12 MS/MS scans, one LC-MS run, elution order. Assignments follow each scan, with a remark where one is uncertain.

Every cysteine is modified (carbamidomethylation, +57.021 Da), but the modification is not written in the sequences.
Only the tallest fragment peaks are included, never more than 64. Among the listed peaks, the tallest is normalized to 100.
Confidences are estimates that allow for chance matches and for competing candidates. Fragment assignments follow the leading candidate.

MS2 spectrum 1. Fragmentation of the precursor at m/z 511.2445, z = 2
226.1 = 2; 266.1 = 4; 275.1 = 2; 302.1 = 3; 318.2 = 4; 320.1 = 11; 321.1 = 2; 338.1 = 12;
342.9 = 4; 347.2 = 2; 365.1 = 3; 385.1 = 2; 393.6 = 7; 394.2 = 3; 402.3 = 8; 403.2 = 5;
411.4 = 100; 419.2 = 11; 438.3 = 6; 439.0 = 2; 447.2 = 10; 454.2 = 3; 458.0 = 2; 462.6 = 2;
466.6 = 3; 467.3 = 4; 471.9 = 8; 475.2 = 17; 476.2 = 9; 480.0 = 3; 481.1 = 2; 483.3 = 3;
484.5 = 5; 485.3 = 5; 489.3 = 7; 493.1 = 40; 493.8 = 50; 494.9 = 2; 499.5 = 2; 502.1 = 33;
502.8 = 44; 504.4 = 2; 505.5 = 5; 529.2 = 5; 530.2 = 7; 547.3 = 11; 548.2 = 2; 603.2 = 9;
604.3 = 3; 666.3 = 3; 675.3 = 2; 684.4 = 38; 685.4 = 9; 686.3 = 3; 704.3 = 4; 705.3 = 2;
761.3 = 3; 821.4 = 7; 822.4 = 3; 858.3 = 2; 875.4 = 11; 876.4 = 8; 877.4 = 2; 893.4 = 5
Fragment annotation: 318.2 is y3 | 320.1 is b3-H2O | 338.1 is b3 | 411.4 is y7++ | 419.2 is y4 | 447.2 is a4 | 475.2 is b4 | 502.1 is precursor-H2O++ | 529.2 is y5-H2O | 547.3 is y5 | 548.2 is y5 isotope | 603.2 is b5 | 604.3 is b5 isotope | 666.3 is y6-H2O | 684.4 is y6 | 685.4 is y6 isotope | 704.3 is b6 | 705.3 is b6 isotope | 761.3 is b7 | 821.4 is y7 | 822.4 is y7 isotope | 858.3 is b8-NH3 | 875.4 is b8
Best hit: AEHHQTGNK (99%)
Protein: Glutamine--tRNA ligase (glnS, Q8X9H8)
Species: Escherichia coli
Measured neutral mass: 1020.474 Da

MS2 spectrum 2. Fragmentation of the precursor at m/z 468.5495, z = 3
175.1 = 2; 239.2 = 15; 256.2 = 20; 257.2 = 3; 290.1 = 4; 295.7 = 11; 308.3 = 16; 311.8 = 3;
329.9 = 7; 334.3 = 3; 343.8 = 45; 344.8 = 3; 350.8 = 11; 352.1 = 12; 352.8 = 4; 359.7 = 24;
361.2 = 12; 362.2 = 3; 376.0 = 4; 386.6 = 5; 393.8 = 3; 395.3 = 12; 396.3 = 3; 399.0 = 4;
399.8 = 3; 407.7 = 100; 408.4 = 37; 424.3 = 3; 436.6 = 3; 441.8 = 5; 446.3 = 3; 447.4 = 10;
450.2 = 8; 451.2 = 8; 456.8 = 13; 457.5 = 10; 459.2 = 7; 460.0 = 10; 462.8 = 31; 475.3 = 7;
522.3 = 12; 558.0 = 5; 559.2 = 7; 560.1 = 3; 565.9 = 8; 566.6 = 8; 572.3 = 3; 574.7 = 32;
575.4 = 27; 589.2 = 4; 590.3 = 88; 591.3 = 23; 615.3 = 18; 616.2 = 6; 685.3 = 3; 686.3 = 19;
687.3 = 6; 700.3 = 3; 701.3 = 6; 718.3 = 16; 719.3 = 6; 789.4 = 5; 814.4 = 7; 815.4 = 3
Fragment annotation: 175.1 is y1 | 239.2 is b2-NH3 | 256.2 is b2 | 290.1 is y2 | 295.7 is y5++ | 308.3 is b5++ | 343.8 is b6++ | 350.8 is y6-H2O++ | 359.7 is y6++ | 361.2 is y3 | 362.2 is y3 isotope | 395.3 is y7++ | 407.7 is b7++ | 450.2 is b4-H2O | 451.2 is b4-NH3 | 462.8 is precursor-H2O+++ | 475.3 is y4 | 522.3 is b9++ | 565.9 is y10-H2O++ | 572.3 is y5-H2O | 574.7 is y10++ | 590.3 is y5 | 591.3 is y5 isotope | 615.3 is b5 | 616.2 is b5 isotope | 686.3 is b6 | 687.3 is b6 isotope | 700.3 is y6-H2O | 718.3 is y6 | 719.3 is y6 isotope | 789.4 is y7 | 814.4 is b7 | 815.4 is b7 isotope
Best hit: VRPDM(ox)AQN(deam)NADR (75%) / VRPDM(ox)AQNN(deam)ADR (20%)
The site of the modification is ambiguous.
Protein: Antigen 43 (flu, P39180)
Species: Escherichia coli
Measured neutral mass: 1402.627 Da

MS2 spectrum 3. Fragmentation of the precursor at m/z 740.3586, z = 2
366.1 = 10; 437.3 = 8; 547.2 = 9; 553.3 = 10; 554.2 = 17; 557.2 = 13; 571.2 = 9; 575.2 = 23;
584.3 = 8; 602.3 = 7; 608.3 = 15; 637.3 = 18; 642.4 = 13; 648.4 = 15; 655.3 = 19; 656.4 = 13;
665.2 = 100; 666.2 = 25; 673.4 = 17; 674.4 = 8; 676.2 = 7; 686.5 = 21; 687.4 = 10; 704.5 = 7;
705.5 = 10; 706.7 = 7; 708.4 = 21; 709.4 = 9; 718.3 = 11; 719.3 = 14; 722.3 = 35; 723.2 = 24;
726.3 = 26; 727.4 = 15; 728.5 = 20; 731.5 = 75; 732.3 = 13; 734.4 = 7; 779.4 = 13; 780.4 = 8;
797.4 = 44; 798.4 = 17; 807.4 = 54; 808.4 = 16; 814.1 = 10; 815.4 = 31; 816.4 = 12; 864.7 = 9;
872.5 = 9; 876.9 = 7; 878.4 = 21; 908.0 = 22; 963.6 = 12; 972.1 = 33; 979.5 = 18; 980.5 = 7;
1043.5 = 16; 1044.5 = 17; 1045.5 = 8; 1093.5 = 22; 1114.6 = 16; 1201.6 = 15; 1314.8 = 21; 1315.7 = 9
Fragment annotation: 366.1 is y3 | 437.3 is y4 | 584.3 is b6-H2O | 602.3 is b6 | 608.3 is y6 | 655.3 is b7-H2O | 665.2 is y7 | 666.2 is y7 isotope | 673.4 is b7 | 674.4 is b7 isotope | 718.3 is y8-H2O | 726.3 is b8-H2O | 731.5 is precursor-H2O++ | 797.4 is b9-H2O | 807.4 is y9 | 808.4 is y9 isotope | 815.4 is b9 | 816.4 is b9 isotope | 872.5 is b10 | 878.4 is y10 | 979.5 is y11 | 980.5 is y11 isotope | 1043.5 is b12 | 1093.5 is y12 | 1114.6 is b13 | 1201.6 is b14 | 1314.8 is b15 | 1315.7 is b15 isotope
Best hit: SLSVNTAAAGGNASLM(ox) (99%)
Protein: Bifunctional protein PutA (putA, P09546)
Species: Escherichia coli
Measured neutral mass: 1478.703 Da

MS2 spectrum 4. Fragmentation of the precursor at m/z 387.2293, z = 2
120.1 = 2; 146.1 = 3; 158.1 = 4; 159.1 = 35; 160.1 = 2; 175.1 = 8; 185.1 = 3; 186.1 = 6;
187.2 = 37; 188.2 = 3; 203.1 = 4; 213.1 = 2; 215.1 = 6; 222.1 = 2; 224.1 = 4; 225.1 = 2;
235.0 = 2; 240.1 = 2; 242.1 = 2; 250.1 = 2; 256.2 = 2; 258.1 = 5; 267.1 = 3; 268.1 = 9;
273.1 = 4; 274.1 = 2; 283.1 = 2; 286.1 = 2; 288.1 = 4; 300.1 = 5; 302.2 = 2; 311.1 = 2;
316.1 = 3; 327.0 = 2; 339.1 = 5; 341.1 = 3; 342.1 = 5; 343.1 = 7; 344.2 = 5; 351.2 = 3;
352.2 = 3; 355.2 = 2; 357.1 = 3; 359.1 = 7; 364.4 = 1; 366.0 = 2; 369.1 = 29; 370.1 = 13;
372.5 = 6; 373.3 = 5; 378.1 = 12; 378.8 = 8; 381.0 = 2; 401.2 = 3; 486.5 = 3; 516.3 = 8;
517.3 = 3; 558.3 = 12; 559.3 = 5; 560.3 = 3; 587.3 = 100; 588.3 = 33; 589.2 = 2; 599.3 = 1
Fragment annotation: 158.1 is y1-NH3 | 159.1 is a2 | 175.1 is y1 | 187.2 is b2 | 240.1 is b3-H2O | 258.1 is b3 | 288.1 is y2 | 355.2 is b4-H2O | 378.1 is precursor-H2O++ | 401.2 is y3 | 516.3 is y4 | 517.3 is y4 isotope | 587.3 is y5 | 588.3 is y5 isotope | 599.3 is b6
Best hit: SVADILR (99%)
Protein: Maltodextrin phosphorylase (malP, P00490)
Species: Escherichia coli
Measured neutral mass: 772.444 Da

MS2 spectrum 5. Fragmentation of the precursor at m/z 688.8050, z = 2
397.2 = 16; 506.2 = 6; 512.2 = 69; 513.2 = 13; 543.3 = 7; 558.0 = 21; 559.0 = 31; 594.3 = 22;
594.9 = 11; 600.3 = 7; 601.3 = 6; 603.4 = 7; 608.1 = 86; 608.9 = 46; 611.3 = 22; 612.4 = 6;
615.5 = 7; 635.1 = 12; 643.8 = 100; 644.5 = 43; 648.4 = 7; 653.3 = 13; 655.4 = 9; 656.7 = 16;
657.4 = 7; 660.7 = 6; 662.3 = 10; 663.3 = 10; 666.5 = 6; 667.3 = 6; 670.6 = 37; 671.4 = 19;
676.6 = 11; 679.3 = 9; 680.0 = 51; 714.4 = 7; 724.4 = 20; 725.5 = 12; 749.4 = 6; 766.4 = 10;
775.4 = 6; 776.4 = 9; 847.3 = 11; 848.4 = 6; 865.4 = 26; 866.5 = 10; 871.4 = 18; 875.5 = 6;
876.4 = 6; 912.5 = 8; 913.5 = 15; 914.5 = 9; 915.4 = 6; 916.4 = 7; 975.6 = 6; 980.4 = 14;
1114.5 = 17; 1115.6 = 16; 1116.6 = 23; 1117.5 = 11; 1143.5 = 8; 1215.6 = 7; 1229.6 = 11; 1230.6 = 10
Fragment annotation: 397.2 is y3 | 506.2 is b4 | 512.2 is y4 | 513.2 is y4 isotope | 558.0 is y9++ | 594.3 is y5-NH3 | 611.3 is y5 | 612.4 is y5 isotope | 615.5 is y10++ | 653.3 is b5 | 680.0 is precursor-H2O++ | 724.4 is y6 | 725.5 is y6 isotope | 749.4 is b6-NH3 | 766.4 is b6 | 847.3 is b7-H2O | 865.4 is b7 | 866.5 is b7 isotope | 871.4 is y7 | 980.4 is b8 | 1114.5 is y9 | 1143.5 is b9 | 1229.6 is y10 | 1230.6 is y10 isotope
Best hit: FDDQM(ox)LVDYSK (99%)
Protein: Glucose-6-phosphate isomerase (pgi, P0A6T2)
Species: Escherichia coli
Measured neutral mass: 1375.595 Da

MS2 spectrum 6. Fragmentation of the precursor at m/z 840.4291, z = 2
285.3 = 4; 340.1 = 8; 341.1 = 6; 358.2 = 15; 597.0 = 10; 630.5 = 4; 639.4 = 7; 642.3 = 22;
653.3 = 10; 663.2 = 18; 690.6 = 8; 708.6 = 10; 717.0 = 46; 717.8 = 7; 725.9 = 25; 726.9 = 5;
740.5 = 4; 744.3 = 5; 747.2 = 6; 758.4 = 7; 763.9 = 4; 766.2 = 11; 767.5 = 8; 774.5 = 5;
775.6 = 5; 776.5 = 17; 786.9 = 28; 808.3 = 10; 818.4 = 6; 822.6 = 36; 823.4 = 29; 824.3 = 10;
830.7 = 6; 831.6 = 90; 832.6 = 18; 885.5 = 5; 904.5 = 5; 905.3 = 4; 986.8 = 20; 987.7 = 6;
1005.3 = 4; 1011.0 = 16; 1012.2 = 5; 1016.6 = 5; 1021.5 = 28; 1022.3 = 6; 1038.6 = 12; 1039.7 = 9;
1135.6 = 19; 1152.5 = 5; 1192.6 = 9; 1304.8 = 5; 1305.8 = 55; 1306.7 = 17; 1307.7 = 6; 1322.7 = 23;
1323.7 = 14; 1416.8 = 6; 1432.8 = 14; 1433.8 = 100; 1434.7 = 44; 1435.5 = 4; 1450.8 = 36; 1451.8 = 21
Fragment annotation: 340.1 is y3-H2O | 358.2 is y3 | 642.3 is y6 | 717.0 is b13-H2O++ | 725.9 is b13++ | 767.5 is y14-H2O++ | 774.5 is b14++ | 776.5 is y14++ | 831.6 is precursor-H2O++ | 1021.5 is b9-NH3 | 1022.3 is b9-NH3 isotope | 1038.6 is b9 | 1039.7 is b9 isotope | 1135.6 is b10-NH3 | 1152.5 is b10 | 1192.6 is b11-NH3 | 1304.8 is b12-H2O | 1305.8 is b12-NH3 | 1306.7 is b12-NH3 isotope | 1322.7 is b12 | 1323.7 is b12 isotope | 1432.8 is b13-H2O | 1433.8 is b13-NH3 | 1434.7 is b13-NH3 isotope | 1450.8 is b13 | 1451.8 is b13 isotope
Best hit: QPFSNTHLINGIQPN (99%)
Protein: NADH-quinone oxidoreductase subunit F (nuoF, P31979)
Species: Escherichia coli
Measured neutral mass: 1678.844 Da

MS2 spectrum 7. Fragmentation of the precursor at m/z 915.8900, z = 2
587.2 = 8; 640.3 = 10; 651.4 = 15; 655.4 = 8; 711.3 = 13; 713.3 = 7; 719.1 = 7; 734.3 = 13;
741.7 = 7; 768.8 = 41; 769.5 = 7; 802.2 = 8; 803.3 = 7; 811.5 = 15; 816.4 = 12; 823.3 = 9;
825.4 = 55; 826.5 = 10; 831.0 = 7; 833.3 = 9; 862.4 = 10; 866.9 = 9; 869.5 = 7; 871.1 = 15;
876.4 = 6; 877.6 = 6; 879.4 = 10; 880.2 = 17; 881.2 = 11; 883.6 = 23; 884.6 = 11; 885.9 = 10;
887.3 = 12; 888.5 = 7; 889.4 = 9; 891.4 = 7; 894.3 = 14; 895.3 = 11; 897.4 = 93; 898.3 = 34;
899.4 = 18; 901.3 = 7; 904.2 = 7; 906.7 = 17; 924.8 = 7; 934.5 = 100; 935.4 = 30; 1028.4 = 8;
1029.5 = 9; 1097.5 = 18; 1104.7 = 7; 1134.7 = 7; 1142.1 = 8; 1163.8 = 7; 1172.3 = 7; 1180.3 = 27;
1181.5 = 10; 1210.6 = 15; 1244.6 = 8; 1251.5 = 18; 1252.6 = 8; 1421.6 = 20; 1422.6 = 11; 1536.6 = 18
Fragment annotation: 587.2 is b5 | 651.4 is y6 | 734.3 is b6 | 869.5 is a7 | 879.4 is b7-H2O | 897.4 is b7 | 898.3 is b7 isotope | 934.5 is y9 | 935.4 is y9 isotope | 1097.5 is y10 | 1180.3 is b10 | 1181.5 is b10 isotope | 1244.6 is y11 | 1251.5 is b11 | 1252.6 is b11 isotope | 1421.6 is b13 | 1422.6 is b13 isotope | 1536.6 is b14
Best hit: VNEDEM(ox)YPGEAGIDIY (90%)
Protein: DNA-directed RNA polymerase subunit beta (rpoB, P0A8V4)
Species: Escherichia coli
Measured neutral mass: 1829.765 Da

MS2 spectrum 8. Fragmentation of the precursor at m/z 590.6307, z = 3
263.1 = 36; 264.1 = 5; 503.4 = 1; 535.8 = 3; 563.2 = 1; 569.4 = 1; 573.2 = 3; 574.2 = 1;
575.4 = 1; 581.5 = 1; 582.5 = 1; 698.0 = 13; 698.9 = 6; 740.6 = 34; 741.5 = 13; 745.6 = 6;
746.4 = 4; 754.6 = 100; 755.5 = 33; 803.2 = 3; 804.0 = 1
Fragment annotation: 263.1 is y2 | 535.8 is y9-H2O++ | 698.0 is b13++ | 745.6 is b14-H2O++ | 754.6 is b14++ | 803.2 is b15++
Best hit: TGPEAILELEHM(ox)GLPF (75%)
Measured neutral mass: 1768.870 Da

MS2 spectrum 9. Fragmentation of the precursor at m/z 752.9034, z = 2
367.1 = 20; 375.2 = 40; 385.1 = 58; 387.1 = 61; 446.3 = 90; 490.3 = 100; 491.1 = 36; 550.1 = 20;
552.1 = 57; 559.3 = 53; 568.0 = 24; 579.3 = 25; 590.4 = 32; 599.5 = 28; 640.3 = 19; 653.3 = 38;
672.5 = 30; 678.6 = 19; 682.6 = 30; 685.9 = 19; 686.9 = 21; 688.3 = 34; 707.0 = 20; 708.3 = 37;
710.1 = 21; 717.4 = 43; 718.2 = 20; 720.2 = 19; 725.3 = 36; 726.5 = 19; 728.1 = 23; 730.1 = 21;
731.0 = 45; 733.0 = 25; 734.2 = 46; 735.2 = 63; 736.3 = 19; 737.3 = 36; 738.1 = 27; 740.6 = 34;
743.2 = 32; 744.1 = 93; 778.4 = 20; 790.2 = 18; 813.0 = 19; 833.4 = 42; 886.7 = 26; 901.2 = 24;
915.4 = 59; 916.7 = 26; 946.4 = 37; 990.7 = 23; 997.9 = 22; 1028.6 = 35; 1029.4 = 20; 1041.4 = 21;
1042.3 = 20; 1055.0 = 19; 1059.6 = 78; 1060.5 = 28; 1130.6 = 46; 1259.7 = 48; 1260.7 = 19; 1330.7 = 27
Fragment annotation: 375.2 is y3 | 446.3 is y4 | 559.3 is y5 | 590.4 is b5 | 672.5 is y6 | 717.4 is y12++ | 744.1 is precursor-H2O++ | 833.4 is b7 | 915.4 is y8 | 946.4 is b8 | 1028.6 is y9 | 1029.4 is y9 isotope | 1059.6 is b9 | 1060.5 is b9 isotope | 1130.6 is b10 | 1259.7 is b11 | 1260.7 is b11 isotope | 1330.7 is b12
Best hit: AQ(deam)YLIDQLLAEAR (90%)
Protein: Pyruvate dehydrogenase E1 component (aceE, P0AFG9)
Species: Escherichia coli
Measured neutral mass: 1503.792 Da

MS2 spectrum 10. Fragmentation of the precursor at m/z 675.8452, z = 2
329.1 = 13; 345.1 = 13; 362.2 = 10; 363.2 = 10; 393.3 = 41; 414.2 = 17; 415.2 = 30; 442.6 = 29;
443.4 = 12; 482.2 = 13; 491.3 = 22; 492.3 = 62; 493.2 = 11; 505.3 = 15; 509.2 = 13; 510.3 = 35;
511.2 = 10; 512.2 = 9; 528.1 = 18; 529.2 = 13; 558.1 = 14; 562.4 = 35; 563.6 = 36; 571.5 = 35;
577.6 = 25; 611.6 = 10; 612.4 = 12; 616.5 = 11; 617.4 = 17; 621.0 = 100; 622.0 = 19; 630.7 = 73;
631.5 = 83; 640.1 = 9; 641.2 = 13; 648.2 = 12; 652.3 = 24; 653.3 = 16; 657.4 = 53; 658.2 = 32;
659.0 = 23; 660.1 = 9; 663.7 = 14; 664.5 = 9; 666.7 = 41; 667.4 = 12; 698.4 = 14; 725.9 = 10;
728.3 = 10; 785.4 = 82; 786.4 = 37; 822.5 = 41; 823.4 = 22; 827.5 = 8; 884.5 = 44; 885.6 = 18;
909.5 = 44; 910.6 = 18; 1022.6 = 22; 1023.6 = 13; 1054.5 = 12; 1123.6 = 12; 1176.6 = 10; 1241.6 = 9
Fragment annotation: 329.1 is b3 | 345.1 is y3 | 414.2 is a4 | 505.3 is y4 | 652.3 is y5 | 666.7 is precursor-H2O++ | 822.5 is y7 | 823.4 is y7 isotope | 909.5 is y8 | 910.6 is y8 isotope | 1022.6 is y9 | 1023.6 is y9 isotope | 1176.6 is b11
Best hit: NN(deam)VLSGLFCGLR (65%) / N(deam)NVLSGLFCGLR (20%)
The site of the modification is ambiguous.
Protein: Malate synthase G (glcB, P37330)
Species: Escherichia coli
Measured neutral mass: 1349.676 Da

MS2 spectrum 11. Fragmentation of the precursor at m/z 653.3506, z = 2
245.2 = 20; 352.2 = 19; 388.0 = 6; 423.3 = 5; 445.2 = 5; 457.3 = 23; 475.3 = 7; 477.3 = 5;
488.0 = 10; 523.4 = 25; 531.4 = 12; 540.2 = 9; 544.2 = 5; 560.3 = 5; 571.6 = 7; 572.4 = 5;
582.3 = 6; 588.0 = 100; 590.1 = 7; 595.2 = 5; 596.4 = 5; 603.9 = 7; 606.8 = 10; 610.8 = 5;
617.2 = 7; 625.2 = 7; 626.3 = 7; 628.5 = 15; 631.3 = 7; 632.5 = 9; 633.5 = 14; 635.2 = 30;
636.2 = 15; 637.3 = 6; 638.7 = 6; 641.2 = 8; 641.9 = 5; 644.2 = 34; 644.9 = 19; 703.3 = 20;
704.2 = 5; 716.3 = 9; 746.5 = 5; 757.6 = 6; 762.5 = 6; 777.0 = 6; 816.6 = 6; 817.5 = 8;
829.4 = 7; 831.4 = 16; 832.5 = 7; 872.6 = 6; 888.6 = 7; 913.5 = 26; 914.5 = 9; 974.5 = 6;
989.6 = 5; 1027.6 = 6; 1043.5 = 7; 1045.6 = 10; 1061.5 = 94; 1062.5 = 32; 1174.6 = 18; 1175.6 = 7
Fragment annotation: 245.2 is y2 | 457.3 is b4-H2O | 475.3 is b4 | 544.2 is y5 | 644.2 is precursor-H2O++ | 716.3 is y7 | 762.5 is b7 | 831.4 is y8 | 832.5 is y8 isotope | 1043.5 is b10-H2O | 1061.5 is b10 | 1062.5 is b10 isotope | 1174.6 is b11 | 1175.6 is b11 isotope
Best hit: ITFIDGDEGILL (80%)
Measured neutral mass: 1304.687 Da

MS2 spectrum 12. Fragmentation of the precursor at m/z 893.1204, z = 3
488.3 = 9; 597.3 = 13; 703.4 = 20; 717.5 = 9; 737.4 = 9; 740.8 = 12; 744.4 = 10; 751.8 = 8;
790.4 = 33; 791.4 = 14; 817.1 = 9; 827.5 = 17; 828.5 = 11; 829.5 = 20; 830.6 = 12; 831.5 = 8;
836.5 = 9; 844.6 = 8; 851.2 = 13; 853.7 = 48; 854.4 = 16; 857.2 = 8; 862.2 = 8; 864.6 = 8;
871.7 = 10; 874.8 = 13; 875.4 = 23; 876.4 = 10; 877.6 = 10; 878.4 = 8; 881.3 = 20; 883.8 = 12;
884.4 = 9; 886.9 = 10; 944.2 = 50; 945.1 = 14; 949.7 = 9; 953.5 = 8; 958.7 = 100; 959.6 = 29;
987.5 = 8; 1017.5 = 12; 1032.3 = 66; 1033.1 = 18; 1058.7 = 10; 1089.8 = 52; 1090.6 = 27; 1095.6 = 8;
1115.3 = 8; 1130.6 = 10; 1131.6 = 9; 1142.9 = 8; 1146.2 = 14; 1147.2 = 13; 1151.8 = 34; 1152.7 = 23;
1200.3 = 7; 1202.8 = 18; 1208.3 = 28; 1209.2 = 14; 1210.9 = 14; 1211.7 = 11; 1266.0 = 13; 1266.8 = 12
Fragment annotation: 488.3 is y4 | 703.4 is y6 | 717.5 is b14++ | 790.4 is y7 | 791.4 is y7 isotope | 864.6 is y15++ | 886.9 is precursor-H2O+++ | 944.2 is b18++ | 987.5 is b19++ | 1017.5 is y9 | 1130.6 is y10 | 1131.6 is y10 isotope | 1151.8 is b22++ | 1208.3 is b23++
Best hit: SVSPGM(ox)STDALNQEILQVSSQLLDK picked at isotope +1 (90%)
Protein: Miniconductance mechanosensitive channel MscM (mscM, P39285)
Species: Escherichia coli
Measured neutral mass: 2676.339 Da (M+1 peak)

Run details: Species: Escherichia coli. The study asks how formylation or acetylation of initiator methionines affects their oxidation and their enzymatic reduction by methionine sulfoxide reductases. These two runs appear to be in vitro assays of a formylated MobB N-terminal substrate reduced by MsrA or by MsrB. The protease used was trypsin. Fragmentation: CID. MS2 resolution: low (0.5 m/z tolerance).